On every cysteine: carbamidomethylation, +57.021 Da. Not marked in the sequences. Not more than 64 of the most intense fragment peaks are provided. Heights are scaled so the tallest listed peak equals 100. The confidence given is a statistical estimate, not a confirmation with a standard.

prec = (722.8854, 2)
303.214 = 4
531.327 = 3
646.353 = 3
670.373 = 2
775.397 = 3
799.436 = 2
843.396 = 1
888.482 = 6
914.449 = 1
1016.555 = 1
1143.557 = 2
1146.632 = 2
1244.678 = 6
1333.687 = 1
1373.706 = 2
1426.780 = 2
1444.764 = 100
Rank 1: AEVEKIEDIDKR (confidence 99%)
Formula: C61H105N17O23
Precursor error: -0.5 ppm
Backbone bonds with an ion: 7 of 11
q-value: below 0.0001
Protein's organism: Flavobacterium johnsoniae
Observed mass: 1443.756 Da
Order not shown by the fragments: V3-K5, I9-D10, K11-R12
Peak assignments:
prec 1444.764
y10 1244.678
y7 888.482
y2 303.214
y4 531.327
y6 775.397
y5 646.353
b6 670.373
y11 1373.706
b8 914.449

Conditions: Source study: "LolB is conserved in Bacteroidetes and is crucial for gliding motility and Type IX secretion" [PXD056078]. Source species: Flavobacterium johnsoniae. Proteolytic enzyme: trypsin. The mass spectrometer was timsTOF Pro.